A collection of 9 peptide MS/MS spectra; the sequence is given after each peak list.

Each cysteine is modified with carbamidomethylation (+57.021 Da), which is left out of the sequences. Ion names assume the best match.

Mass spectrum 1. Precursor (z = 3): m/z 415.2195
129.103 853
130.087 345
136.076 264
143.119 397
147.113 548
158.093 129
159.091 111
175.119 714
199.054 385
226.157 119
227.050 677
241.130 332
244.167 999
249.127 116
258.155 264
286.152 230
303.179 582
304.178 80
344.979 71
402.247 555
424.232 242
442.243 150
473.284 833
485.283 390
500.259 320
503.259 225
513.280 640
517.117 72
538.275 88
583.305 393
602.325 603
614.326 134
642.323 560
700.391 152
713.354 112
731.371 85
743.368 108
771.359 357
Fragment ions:
- y1 +R, 175.12
- y2 +Q, 303.18
- y3 +V, 402.25
- y4 +A, 473.28
- y5 +E, 602.33
- y6 +E, 731.37
- b2 +TR, 258.16
- b4 +PS, 442.24
- b5 +A, 513.28
- b6 +E, 642.32
- b7 +E, 771.36
- y1-NH3, 158.09
- y2-NH3, 286.15
- y6-H2O, 713.35
- b2-NH3, 241.13
- b4-H2O, 424.23
- a5, 485.28
- a6, 614.33
- a7, 743.37
Sequence: TRPSAEEAVQR - 0.99
Cleavages seen: 8 of 10; Order taken from the database: T1-R2, P3-S4

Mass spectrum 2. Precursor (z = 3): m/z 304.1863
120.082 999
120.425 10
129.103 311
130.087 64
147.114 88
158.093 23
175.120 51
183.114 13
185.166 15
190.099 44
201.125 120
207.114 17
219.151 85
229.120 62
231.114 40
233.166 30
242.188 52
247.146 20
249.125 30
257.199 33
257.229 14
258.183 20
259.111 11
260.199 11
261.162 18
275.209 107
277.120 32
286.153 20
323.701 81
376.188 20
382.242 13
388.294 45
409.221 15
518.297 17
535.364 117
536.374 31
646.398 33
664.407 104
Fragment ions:
- y1 +K, 147.11
- y2 +K, 275.21
- y3 +L, 388.29
- y4 +F, 535.36
- y5 +E, 664.41
- y6++ +V, 382.24
- b2 +FV, 247.15
- b3 +E, 376.19
- y1-H2O, 129.10
- y1-NH3, 130.09
- y2-H2O, 257.20
- y2-NH3, 258.18
- y5-H2O, 646.40
- y5-H2O++, 323.70
- a2, 219.15
- int. VE-CO, 201.13
- int. VE, 229.12
- int. FL-CO, 233.17
- int. LK, 242.19
- int. EF-CO, 249.13
- int. EF-H2O, 259.11
- int. FL, 261.16
- int. EF, 277.12
- int. EFLK, 518.30
- Imm-F, 120.08
Sequence: FVEFLKK - 0.99
Cleavages seen: 6 of 6; Order taken from the database: none

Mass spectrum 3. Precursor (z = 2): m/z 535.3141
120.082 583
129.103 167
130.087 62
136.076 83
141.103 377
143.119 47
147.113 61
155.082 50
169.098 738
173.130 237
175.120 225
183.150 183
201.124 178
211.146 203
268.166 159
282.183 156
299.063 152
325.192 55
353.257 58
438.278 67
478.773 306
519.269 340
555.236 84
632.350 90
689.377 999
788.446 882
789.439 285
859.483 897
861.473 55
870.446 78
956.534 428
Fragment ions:
- y1 +R, 175.12
- y4 +GTW, 519.27
- y5 +L, 632.35
- y6 +G, 689.38
- y7 +V, 788.45
- y8 +A, 859.48
- y9 +P, 956.53
- y9++, 478.77
- b2 +IP, 211.15
- b3 +A, 282.18
- b5 +VG, 438.28
- a2, 183.15
- int. PA-CO, 141.10
- int. PA, 169.10
- int. PAV, 268.17
Sequence: IPAVGLGTWR - 0.99
Cleavages seen: 7 of 9; Order taken from the database: G7-W9

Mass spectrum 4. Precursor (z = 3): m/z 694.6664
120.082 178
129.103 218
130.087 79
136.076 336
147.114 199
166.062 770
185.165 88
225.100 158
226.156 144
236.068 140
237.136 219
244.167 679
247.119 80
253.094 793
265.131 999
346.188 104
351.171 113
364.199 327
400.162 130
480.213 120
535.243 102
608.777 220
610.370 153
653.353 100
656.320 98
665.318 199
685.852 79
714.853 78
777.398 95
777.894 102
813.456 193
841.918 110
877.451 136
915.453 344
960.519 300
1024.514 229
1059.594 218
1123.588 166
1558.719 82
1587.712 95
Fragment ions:
- y1 +K, 147.11
- y2 +P, 244.17
- y13++, 777.40
- y14++ +E, 841.92
- y15++ +F, 915.45
- y16+++ +H, 656.32
- b2 +DH, 253.09
- b3 +F, 400.16
- b9++, 535.24
- b10++ +F, 608.78
- b11++ +L, 665.32
- b12++ +V, 714.85
- y1-H2O, 129.10
- y1-NH3, 130.09
- y2-H2O, 226.16
- a2, 225.10
- Imm-F, 120.08
- Imm-Y, 136.08
- y13++ isotope, 777.89
Sequence: DHFEARPTDFLVCSYPK - 0.99
Cleavages seen: 10 of 16; Order taken from the database: A5-D9, C13-Y15

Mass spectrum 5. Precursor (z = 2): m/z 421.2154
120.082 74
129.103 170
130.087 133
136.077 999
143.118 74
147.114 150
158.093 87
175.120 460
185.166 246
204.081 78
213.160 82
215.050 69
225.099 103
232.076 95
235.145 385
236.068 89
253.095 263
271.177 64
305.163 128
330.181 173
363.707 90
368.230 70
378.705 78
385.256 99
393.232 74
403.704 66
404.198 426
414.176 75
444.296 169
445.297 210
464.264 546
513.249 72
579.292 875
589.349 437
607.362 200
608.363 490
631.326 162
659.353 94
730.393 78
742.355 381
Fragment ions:
- y1 +R, 175.12
- y4 +AAF, 464.26
- y5 +D, 579.29
- y6 +Y, 742.36
- y1-NH3, 158.09
- y2-NH3, 305.16
- a2, 235.15
- Imm-F, 120.08
- Imm-Y, 136.08
Sequence: VYDAAFR - 0.99
Cleavages seen: 4 of 6; Order taken from the database: A4-F6

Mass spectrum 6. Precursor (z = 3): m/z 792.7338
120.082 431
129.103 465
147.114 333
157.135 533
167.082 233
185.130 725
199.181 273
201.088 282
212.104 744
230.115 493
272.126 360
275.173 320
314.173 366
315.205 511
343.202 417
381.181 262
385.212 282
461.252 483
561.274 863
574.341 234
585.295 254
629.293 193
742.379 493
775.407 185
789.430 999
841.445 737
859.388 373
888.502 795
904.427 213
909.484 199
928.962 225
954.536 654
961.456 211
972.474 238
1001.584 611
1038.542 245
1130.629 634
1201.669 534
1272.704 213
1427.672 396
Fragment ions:
- y1 +K, 147.11
- y3 +SM[+15.9949], 381.18
- y15++, 904.43
- b3 +ASA, 230.12
- b4 +I, 343.20
- y1-H2O, 129.10
- y8-CH4SO, 909.48
- y12-H2O, 1427.67
- b3-H2O, 212.10
- a4, 315.21
- Imm-F, 120.08
Sequence: ASAIILNTFDDLEHDVIQSM[+15.9949]K - 0.90
Cleavages seen: 5 of 20; Order taken from the database: A1-A3, N7-Q18, S19-M20

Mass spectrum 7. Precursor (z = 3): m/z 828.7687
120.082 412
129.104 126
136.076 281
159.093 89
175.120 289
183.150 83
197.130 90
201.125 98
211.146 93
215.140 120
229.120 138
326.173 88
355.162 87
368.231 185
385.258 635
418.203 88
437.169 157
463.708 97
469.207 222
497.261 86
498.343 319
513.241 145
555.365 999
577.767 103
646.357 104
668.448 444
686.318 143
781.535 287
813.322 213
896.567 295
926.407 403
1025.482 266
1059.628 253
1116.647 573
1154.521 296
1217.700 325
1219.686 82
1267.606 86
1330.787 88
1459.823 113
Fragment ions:
- y1 +R, 175.12
- y3 +PL, 385.26
- y4 +L, 498.34
- y5 +G, 555.37
- y6 +I, 668.45
- y7 +L, 781.54
- y8 +D, 896.57
- y9 +Y, 1059.63
- y10 +G, 1116.65
- y11 +T, 1217.70
- y12 +L, 1330.79
- y13 +E, 1459.82
- b4, 469.21
- b7 +PSC, 813.32
- b8 +L, 926.41
- b9 +V, 1025.48
- b10 +E, 1154.52
- b11 +L, 1267.61
- y3-NH3, 368.23
- int. LP-CO, 183.15
- int. LT-H2O, 197.13
- int. VE-CO, 201.13
- int. LP, 211.15
- int. LT, 215.14
- int. VE, 229.12
- int. PQE, 355.16
- int. TGYD, 437.17
- int. PSCLVE, 686.32
- Imm-Y, 136.08
Sequence: NPQEPSCLVELTGYDLIGLPLR - 0.98
Cleavages seen: 15 of 21; Order taken from the database: N1-E4, P5-C7, P20-L21

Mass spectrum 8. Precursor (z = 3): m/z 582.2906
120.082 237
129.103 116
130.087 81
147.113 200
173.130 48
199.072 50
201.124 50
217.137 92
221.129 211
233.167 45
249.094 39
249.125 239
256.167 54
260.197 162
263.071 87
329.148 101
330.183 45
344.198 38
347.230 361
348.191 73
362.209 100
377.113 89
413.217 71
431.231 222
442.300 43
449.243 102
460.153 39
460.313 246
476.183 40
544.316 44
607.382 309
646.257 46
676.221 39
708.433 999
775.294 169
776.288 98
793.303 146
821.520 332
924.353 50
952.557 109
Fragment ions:
- y1 +K, 147.11
- y2 +I, 260.20
- y3 +S, 347.23
- y4 +L, 460.31
- y5 +F, 607.38
- y6 +T, 708.43
- y7 +I, 821.52
- y8 +M, 952.56
- b3 +VND, 329.15
- b4 +M[+15.9949], 476.18
- b7 +TSE, 793.30
- b8 +M, 924.35
- y1-H2O, 129.10
- y1-NH3, 130.09
- y4-H2O, 442.30
- b6-H2O, 646.26
- b7-H2O, 775.29
- b7-NH3, 776.29
- int. LS-CO, 173.13
- int. LS, 201.12
- int. TF-CO, 221.13
- int. TF, 249.13
- int. DM[+15.9949], 263.07
- int. FLS-H2O, 330.18
- int. ITF-H2O, 344.20
- int. FLS, 348.19
- int. ITF, 362.21
- int. NDM[+15.9949], 377.11
- int. TFLS, 449.24
- Imm-F, 120.08
Sequence: VNDM[+15.9949]TSEMITFLSIK - 0.99
Cleavages seen: 10 of 14; Order taken from the database: V1-D3, T5-E7

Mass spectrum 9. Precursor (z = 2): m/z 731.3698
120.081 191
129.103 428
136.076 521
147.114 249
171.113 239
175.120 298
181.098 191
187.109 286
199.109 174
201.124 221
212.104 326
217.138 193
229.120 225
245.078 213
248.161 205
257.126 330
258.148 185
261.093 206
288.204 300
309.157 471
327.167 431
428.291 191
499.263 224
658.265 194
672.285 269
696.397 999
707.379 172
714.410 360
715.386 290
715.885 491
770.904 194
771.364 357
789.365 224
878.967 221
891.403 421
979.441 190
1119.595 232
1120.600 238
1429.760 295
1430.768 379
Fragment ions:
- y1 +K, 147.11
- y8, 979.44
- b3 +AAN, 257.13
- y1-H2O, 129.10
Sequence: AANLLM[+15.9949]DENEVVK - 0.90
Cleavages seen: 3 of 12; Order taken from the database: A1-N3, M6-V12

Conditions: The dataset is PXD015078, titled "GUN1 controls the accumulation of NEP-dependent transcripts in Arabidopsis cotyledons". The sample under study is from Arabidopsis thaliana. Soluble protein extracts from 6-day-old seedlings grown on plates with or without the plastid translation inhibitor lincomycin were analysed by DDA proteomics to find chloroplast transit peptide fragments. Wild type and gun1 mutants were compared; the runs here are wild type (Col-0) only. The protein sample was treated with trypsin for digestion. Run on Q Exactive.